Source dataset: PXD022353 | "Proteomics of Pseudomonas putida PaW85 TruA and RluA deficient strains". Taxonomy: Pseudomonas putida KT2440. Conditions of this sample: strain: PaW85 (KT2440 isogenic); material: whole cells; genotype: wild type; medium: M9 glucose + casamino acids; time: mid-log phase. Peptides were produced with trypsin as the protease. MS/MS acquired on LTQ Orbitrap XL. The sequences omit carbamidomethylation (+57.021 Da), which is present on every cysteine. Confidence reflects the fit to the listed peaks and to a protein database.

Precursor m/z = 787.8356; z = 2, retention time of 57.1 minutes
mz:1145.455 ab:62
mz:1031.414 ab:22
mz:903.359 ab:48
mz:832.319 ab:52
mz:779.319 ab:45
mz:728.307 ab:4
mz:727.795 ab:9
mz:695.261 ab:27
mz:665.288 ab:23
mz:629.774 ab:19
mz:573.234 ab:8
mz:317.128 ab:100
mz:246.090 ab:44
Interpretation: MNALNQAHCEACR
Conf.: very high
Next best: none found
Mods: only the fixed ones | Calculated monoisotopic mass: 1573.6548 Da | Precursor error: +1.2 ppm | Intensity explained: 97% | Cleavages seen: 7 of 12 | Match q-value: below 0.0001 | Protein: Pterin-4-alpha-carbinolamine dehydratase (phhB, Q88EH2) | Protein positions: 1-13 | Residues the ladder does not order: M1-N2, C9-R13
Fragment assignments:
695.261  y5+
832.319  y6+
903.359  y7+
1031.414  y8+
1145.455  y9+
573.234  y9++
629.774  y10++
665.288  y11++
246.090  b2+
317.128  b3+
779.319  parent-NH3++